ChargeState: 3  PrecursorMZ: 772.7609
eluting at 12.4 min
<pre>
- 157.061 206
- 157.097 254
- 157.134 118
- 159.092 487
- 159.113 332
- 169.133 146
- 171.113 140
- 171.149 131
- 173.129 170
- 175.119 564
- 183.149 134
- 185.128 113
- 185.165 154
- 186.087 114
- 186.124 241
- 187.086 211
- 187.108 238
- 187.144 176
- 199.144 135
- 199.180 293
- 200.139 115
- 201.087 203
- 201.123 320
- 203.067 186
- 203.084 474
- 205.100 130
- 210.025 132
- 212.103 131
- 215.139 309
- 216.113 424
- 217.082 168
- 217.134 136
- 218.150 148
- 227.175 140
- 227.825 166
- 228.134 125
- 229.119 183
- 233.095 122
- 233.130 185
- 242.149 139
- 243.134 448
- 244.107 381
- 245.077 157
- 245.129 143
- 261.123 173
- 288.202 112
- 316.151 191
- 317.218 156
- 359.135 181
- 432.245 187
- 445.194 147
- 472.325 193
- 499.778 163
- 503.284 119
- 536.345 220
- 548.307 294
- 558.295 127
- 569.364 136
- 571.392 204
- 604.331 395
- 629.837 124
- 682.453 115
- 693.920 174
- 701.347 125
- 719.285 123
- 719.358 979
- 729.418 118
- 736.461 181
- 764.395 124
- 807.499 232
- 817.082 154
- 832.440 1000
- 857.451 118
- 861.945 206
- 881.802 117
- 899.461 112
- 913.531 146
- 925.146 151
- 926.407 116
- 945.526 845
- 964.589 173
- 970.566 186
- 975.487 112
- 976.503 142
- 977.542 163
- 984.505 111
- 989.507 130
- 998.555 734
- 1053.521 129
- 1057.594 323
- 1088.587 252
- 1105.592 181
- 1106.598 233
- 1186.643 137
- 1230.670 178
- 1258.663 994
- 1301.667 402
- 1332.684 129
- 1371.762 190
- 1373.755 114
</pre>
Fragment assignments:
  159.113 y3(2+)
  200.139 y2-18
  201.123 y2-17
  218.150 y2
  228.134 int LGG
  317.218 y3
  432.245 y4
  499.778 b10(2+)
  503.284 y5
  548.307 b11(2+)
  569.364 b5
  604.331 y6
  629.837 b12(2+)
  682.453 b6
  701.347 y7-18
  719.358 y7
  832.440 y8
  945.526 y9
  998.555 b10
  1230.670 a12
  1258.663 b12
  1371.762 b13
Top candidate: KVVLELGGSDPYILLDTADVAK, 99%
Elemental formula: C105H174N24O34
Theoretical neutral mass: 2315.2624 Da
Mass error: -0.7 ppm
Intensity explained: 34%
Cleavages seen: 13 of 21
Precursor neutral mass: 2315.261 Da
Order taken from the database: K1-E5, G7-D10, A21-K22

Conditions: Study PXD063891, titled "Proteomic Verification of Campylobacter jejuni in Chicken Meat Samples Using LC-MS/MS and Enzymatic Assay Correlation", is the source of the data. Sample conditions: material: bacterial colonies isolated from retail chicken meat; medium: selective agar, microaerobic, 37 °C; extract: whole-cell lysate, in-gel trypsin digest. Peptides were generated by digestion with trypsin. MS instrument: Orbitrap Exploris 240.